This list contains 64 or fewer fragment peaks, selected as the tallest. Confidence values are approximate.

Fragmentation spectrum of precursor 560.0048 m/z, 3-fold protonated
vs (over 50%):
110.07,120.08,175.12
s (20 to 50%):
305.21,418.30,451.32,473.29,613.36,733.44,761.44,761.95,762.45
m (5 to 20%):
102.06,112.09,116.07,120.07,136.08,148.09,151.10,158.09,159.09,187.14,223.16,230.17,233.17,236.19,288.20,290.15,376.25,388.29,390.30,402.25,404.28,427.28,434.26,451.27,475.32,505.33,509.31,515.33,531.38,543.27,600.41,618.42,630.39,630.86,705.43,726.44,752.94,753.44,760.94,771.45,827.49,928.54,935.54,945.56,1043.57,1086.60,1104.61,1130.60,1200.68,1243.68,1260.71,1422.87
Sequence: [TMTpro]-ILSDTTLWLRR (99%)
PTMs: a TMTpro tag on the N-terminus; Molecular formula: C70[13C]7H129N19[15N]2O20; Mass error: +1.6 ppm; Intensity explained: 47%; Bond coverage: 7 of 10; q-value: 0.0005; Protein: Pyridoxal-dependent decarboxylase domain-containing protein 1 (Pdxdc1, Q99K01); Protein positions: 117-127; Order not shown by the fragments: W8-R10
Fragment matches:
  112.09 Imm-R-NH3
  158.09 y1-NH3+
  159.09 Imm-W
  175.12 y1+
  305.21 tag ion
  390.30 a1+
  418.30 b1+
  427.28 y3-NH3+
  473.29 y7++
  531.38 b2+
  600.41 b3-H2O+
  613.36 y4-NH3+
  618.42 b3+
  630.39 y4+
  630.86 y10++
  726.44 y5-NH3+
  733.44 b4+
  827.49 y6-NH3+
  928.54 y7-NH3+
  935.54 b6+
  945.56 y7+
  1043.57 y8-NH3+
  1130.60 y9-NH3+
  1243.68 y10-NH3+
  1260.71 y10+

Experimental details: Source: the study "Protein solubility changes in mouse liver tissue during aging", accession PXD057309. The biological material was derived from Mus musculus. Experimental condition: run type: fraction series; material: liver; fraction: 15. The digest was prepared with trypsin. Acquired on Orbitrap Exploris 480 with HCD.